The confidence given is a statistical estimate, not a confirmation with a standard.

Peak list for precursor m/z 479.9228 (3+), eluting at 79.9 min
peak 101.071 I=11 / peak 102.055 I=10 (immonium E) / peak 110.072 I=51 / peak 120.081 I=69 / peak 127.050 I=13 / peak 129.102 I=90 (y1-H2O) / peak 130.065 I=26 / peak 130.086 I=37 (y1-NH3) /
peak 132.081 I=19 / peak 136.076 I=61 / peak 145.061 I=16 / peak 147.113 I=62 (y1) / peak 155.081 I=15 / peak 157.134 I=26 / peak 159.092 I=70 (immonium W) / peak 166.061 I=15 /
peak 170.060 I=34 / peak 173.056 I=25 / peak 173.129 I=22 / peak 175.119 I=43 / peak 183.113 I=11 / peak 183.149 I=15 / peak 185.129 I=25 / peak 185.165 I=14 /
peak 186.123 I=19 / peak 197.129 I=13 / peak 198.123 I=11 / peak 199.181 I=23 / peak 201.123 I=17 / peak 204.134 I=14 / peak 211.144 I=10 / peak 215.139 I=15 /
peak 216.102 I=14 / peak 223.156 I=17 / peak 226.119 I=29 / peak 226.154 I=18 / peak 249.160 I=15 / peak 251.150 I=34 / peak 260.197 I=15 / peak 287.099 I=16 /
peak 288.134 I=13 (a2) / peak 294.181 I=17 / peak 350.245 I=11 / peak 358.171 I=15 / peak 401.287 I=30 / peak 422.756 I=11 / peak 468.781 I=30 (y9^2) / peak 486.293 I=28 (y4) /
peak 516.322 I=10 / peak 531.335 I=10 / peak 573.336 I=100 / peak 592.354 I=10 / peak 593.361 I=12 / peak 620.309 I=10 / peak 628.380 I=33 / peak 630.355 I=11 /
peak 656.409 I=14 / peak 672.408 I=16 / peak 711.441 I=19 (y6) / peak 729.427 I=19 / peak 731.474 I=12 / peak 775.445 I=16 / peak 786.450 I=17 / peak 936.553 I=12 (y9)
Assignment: WEWPGAPKPLEK (confidence 90%)
Modified residues: none
Chemical formula: C70H100N16O17
Calculated monoisotopic mass: 1436.7452 Da
Share of listed intensity explained: 24%
Bond coverage: 4 of 11
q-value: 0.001
Protein: FHF complex subunit HOOK interacting protein 2A (Fhip2a, Q8CDM8)
Position in protein: 611-622
Order not fixed by the main ion series: W1-W3, P4-A6, P7-K8, P9-E11

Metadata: Taxonomy: Mus musculus. Sample details: genotype: wild type. Cleavage enzyme: trypsin. Peptides were fragmented with HCD.